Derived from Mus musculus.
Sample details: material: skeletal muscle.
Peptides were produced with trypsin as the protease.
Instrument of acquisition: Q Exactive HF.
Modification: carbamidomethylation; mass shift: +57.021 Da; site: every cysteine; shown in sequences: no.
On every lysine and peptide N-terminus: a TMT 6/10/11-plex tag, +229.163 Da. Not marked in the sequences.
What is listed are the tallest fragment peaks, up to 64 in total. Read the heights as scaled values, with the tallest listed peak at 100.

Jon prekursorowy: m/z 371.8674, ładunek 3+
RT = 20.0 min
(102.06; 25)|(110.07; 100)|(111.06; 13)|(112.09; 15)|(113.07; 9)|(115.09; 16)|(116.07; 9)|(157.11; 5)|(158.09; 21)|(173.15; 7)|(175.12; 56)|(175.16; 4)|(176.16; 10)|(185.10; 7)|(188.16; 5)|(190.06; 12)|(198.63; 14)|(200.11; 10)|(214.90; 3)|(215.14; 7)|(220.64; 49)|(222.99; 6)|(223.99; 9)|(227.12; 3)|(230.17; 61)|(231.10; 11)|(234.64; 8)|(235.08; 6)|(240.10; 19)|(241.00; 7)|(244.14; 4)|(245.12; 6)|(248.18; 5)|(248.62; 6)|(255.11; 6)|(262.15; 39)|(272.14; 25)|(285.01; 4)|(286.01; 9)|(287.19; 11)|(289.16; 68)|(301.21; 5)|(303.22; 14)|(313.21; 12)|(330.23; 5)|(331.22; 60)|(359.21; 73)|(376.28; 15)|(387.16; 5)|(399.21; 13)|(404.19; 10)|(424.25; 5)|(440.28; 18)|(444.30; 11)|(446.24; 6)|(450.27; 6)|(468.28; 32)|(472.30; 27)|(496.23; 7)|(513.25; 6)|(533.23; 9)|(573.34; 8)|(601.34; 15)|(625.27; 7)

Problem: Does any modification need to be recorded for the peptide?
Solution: No reportable modification.

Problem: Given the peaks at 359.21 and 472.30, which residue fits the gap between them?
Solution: Delta = 113.09; match: leucine or isoleucine (L/I) (residue mass 113.08).

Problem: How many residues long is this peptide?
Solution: 7 residues long.

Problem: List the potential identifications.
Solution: ELENHSR
Certainty: 0.99
Could also be: -

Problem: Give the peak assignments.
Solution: 110.07 = imm H, 359.21 = b1, 230.17 = whole tag, 331.22 = a1, 175.12 = y1, 262.15 = y2, 472.30 = b2, 102.06 = imm E, 158.09 = y1-NH3, 112.09 = imm R-NH3, 601.34 = b3, 399.21 = y3, 444.30 = a2, 200.11 = y3 2+, 573.34 = a3, 625.27 = y5-NH3, 496.23 = y4-NH3, 513.25 = y4, 245.12 = y2-NH3, 248.62 = y4-NH3 2+, 157.11 = y1-H2O, 244.14 = y2-H2O

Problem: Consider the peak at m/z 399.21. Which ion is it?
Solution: Ion y3 is the peak at m/z 399.21: the last 3 residues (HSR), charge 1+.